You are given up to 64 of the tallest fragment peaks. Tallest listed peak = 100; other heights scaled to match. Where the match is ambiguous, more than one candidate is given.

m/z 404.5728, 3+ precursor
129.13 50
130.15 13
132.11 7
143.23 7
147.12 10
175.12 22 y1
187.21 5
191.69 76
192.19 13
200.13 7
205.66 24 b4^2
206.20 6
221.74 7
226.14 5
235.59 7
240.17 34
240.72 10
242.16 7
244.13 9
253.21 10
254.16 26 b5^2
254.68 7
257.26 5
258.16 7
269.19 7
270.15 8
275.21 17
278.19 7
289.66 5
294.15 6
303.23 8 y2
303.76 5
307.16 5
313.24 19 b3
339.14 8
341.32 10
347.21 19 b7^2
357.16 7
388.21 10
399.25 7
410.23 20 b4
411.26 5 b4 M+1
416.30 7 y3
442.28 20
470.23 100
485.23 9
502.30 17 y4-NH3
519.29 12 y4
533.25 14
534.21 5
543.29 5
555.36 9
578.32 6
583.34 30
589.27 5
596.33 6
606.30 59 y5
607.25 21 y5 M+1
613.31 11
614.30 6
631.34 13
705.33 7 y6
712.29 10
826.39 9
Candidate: VRGPPVSCIKR
Confidence: very strong
Also possible: n/a
PTMs: none
Calculated mass: 1210.6968 Da
Precursor mass error: -0.2 ppm
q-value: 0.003
Stretches of unproven order: V1-G3

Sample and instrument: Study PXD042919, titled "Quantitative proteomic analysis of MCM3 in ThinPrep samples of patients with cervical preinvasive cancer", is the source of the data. The sample is from Homo sapiens. Protease used: trypsin. Fragment tolerance: 0.5 m/z.